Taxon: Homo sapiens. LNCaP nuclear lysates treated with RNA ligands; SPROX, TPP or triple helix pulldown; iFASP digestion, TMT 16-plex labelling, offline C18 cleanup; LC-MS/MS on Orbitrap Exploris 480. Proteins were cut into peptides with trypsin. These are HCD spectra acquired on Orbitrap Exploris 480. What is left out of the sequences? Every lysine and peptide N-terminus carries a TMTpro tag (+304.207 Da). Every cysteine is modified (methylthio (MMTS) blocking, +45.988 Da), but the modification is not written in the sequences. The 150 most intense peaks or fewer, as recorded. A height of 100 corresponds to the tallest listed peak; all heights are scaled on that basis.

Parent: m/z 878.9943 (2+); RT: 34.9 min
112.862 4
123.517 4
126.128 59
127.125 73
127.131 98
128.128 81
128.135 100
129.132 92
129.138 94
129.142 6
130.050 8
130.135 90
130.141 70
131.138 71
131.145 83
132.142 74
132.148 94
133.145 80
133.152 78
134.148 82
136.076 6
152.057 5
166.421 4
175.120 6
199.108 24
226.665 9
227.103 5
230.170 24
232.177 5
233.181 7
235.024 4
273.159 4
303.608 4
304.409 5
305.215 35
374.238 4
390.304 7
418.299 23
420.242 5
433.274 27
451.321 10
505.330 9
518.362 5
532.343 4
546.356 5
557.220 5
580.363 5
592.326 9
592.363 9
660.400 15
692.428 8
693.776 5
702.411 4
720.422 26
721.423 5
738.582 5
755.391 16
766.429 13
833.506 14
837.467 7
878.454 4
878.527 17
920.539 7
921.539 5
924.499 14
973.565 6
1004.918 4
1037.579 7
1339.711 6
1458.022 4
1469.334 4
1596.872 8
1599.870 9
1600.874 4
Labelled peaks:
451.321 y1 +K
580.363 y2 +E
766.429 y4 +GE
837.467 y5 +A
924.499 y6 +S
1037.579 y7 +I
1339.711 y10 +SSQ
418.299 b1 +L
505.330 b2 +S
592.363 b3 +S
720.422 b4 +Q
833.506 b5 +I
920.539 b6 +S
702.411 b4-H2O
973.565 b7-H2O
390.304 a1
692.428 a4
305.215 tag ion
126.128 reporter ion
127.125 reporter ion
127.131 reporter ion
128.128 reporter ion
128.135 reporter ion
129.132 reporter ion
129.138 reporter ion
129.142 reporter ion
130.135 reporter ion
130.141 reporter ion
131.138 reporter ion
131.145 reporter ion
132.142 reporter ion
132.148 reporter ion
133.145 reporter ion
133.152 reporter ion
134.148 reporter ion
721.423 b4 13C
921.539 b6 13C
Best candidate: LSSQISAGEEK
Estimated confidence: very high
Modified residues: only the fixed ones; Error: -7.0 ppm; Matched intensity: 84%; Protein: Protein LYRIC (MTDH, Q86UE4); Protein positions: 293-303; Measured neutral mass: 1755.974 Da